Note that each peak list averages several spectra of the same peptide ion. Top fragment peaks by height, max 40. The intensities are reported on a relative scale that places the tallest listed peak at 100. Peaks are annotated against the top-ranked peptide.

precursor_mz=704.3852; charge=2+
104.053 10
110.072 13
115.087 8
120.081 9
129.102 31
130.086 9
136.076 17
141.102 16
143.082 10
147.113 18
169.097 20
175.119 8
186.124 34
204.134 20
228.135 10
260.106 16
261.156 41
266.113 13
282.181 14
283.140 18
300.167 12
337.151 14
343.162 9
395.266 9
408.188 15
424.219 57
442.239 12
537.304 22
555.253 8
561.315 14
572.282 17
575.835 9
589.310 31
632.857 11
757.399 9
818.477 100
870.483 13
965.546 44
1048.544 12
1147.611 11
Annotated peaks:
147.113	y1 +K
204.134	y2 +G
261.156	y3 +G
424.219	y4 +Y
537.304	y5 +I
818.477	y8 +PAI
965.546	y9 +F
143.082	b2 +AA
1147.611	b10
129.102	y1-H2O
130.086	y1-NH3
186.124	y2-H2O
572.282	b5-H2O
115.087	a2
141.102	PA-CO internal
169.097	PA internal
282.181	PAI internal
395.266	PAII internal
120.081	immonium F
136.076	immonium Y
Rank 1: AANK[Carboxymethyl]FPAIIYGGK - almost certain
Chemical formula: C66H102N16O18

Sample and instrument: The sample derives from Escherichia coli. The experiment used HCD for fragmentation.